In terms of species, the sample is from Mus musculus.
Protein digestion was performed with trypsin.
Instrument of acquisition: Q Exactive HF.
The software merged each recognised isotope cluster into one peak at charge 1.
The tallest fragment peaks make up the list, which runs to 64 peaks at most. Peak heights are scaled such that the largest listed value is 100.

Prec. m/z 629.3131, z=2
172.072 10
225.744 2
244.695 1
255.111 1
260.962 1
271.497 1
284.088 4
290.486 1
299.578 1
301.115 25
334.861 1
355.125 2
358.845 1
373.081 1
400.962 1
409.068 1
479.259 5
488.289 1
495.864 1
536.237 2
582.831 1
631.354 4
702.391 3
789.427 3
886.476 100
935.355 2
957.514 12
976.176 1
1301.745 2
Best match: NGEAPSAQVTQR
Certainty: confident, 99%
PTMs: none; Calculated monoisotopic mass: 1256.6109 Da; Error: +0.6 ppm; Precursor neutral mass: 1256.612 Da
Explained peaks: b_2 (172.07), b_3-NH3 (284.09), b_3 (301.12), b_4-NH3 (355.13), y_9(2+) (479.26), y_5 (631.35), y_6 (702.39), y_7 (789.43), y_8 (886.48), y_9 (957.51)